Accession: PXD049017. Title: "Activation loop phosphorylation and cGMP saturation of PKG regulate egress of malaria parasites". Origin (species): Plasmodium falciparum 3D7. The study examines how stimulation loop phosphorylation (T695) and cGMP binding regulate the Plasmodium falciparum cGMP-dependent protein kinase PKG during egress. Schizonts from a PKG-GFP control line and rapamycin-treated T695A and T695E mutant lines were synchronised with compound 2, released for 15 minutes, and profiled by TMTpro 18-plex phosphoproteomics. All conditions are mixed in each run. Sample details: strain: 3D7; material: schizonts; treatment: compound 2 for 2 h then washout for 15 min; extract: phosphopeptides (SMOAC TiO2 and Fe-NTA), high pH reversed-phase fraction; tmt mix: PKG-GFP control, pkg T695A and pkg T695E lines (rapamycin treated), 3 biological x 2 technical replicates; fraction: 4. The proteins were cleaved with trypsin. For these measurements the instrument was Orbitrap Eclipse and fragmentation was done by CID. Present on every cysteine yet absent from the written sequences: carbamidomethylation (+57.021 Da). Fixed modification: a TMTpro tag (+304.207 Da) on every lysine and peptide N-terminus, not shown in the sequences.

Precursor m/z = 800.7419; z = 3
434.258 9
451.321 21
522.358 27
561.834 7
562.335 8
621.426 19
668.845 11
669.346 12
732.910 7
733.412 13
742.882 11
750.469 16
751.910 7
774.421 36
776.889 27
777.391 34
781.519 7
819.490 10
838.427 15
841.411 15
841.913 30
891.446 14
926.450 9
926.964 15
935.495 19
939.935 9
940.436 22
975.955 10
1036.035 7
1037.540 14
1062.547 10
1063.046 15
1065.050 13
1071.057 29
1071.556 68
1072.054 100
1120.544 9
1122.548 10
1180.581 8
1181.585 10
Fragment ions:
451.321	y1 +K
522.358	y2 +A
621.426	y3 +V
750.469	y4 +E
434.258	b1 +E
838.427	b4 +FQE
1180.581	b7 +VNE
668.845	b8 2+ +R
939.935	b12 2+
819.490	y5-H3PO4
561.834	y7-H3PO4 2+
732.910	y10-H3PO4 2+
776.889	b10-H3PO4 2+
841.411	b11-H3PO4 2+
562.335	y7-H3PO4 2+ M+1
669.346	b8 2+ M+1
777.391	b10-H3PO4 2+ M+1
1181.585	b7 M+1
Possible peptides: {"EFQEVNERFS[+79.9663]EVAK": "99%"}
Precursor error: +0.8 ppm
Explained intensity: 36%
Observed mass: 2399.204 Da